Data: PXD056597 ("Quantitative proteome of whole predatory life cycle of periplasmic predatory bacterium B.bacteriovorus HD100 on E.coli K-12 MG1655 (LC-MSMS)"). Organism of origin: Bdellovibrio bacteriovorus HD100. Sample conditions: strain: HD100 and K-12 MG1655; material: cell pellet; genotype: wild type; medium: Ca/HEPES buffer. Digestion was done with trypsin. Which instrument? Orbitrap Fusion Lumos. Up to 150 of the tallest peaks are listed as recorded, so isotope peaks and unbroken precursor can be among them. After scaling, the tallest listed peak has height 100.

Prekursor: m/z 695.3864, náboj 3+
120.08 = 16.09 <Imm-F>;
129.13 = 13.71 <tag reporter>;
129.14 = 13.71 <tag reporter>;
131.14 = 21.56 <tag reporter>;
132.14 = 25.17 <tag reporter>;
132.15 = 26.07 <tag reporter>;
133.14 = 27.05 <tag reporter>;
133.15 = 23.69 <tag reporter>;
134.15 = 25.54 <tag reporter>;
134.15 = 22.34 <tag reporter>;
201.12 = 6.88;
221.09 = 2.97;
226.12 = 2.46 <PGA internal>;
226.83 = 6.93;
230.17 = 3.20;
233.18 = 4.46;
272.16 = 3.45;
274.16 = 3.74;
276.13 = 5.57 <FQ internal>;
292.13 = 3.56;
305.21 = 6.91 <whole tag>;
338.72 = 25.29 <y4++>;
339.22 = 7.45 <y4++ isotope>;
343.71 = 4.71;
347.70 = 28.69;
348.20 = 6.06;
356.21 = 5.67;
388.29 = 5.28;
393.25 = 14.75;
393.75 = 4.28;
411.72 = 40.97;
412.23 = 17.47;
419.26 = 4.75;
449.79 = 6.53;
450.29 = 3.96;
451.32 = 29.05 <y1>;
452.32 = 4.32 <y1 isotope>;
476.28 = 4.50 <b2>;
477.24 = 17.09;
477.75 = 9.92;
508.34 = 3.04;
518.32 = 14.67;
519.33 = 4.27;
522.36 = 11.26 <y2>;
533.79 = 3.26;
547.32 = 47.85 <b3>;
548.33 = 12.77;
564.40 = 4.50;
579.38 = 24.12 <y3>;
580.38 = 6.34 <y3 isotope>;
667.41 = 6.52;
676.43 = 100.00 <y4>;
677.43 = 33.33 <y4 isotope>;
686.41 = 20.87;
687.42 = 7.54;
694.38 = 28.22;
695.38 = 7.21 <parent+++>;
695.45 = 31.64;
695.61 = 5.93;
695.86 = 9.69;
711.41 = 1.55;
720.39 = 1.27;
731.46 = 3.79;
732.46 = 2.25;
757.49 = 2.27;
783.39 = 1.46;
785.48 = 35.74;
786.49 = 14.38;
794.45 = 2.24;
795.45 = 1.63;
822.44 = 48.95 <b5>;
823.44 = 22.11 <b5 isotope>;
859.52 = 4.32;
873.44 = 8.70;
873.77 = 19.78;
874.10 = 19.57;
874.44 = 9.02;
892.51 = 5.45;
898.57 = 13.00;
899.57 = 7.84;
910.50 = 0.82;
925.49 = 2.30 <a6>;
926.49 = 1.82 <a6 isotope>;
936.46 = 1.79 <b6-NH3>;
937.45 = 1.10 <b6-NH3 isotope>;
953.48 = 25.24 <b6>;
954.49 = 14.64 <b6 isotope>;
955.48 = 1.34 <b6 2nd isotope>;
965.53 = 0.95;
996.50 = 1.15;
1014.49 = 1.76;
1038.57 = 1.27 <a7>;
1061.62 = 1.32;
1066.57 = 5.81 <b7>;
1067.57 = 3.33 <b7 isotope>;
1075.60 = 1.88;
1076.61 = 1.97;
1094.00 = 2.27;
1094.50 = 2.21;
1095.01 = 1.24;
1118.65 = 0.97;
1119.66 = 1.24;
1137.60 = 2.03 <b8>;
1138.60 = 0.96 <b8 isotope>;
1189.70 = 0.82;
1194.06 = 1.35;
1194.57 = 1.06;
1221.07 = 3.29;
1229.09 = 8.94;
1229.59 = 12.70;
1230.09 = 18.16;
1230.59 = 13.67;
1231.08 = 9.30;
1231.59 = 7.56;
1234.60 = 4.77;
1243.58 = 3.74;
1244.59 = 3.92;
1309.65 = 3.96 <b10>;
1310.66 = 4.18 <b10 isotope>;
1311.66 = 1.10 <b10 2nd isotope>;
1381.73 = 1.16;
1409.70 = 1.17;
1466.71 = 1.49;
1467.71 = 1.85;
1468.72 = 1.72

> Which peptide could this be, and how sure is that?
(+304.21)-GNAFQMLADGVPGAK(+304.21), secure, 98%
Apparently also in the isolation window: (+304.21)-IAELAGFSVPENTK(+304.21), charge 3, m/z 695.40; its peaks: 731.46 (b4), 795.45 (y4), 859.52 (b6), 892.51 (y5)